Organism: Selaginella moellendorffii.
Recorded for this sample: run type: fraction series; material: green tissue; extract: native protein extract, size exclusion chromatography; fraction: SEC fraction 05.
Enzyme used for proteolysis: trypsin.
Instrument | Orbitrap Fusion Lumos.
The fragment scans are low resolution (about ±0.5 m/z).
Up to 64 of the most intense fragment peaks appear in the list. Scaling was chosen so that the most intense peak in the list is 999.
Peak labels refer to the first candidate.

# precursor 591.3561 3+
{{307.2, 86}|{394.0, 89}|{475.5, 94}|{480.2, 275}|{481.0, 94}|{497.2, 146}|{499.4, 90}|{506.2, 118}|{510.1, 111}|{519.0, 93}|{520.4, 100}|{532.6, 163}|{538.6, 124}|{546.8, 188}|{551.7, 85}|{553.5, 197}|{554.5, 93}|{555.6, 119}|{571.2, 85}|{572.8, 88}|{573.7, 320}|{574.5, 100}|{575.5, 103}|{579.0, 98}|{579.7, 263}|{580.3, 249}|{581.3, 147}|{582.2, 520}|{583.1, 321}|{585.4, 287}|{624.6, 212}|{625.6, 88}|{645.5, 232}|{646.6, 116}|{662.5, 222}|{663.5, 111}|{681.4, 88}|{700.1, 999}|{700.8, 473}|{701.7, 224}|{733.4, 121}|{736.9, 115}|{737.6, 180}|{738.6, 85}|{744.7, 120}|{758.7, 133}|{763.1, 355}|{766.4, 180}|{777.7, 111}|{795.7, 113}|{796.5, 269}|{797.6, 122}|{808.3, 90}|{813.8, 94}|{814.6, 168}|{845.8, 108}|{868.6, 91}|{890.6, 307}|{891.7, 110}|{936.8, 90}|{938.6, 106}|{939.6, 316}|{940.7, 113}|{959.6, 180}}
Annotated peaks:
mz,ion
532.6,y5
645.5,y6
744.7,y7
480.2,y9²⁺
766.4,y14²⁺
814.6,b7
796.5,b7-H2O
813.8,b15²⁺ or y15-H2O²⁺
646.6,y6 isotope
797.6,b7-H2O isotope
Putative IDs:
- QLKDTVELTVISIGKK (near certain)
PTMs: none | Formula: C79H142N20O25 | Theoretical neutral mass: 1771.0455 Da | Mass error: +0.5 ppm | Intensity explained: 15% | Backbone bonds with an ion: 5 of 15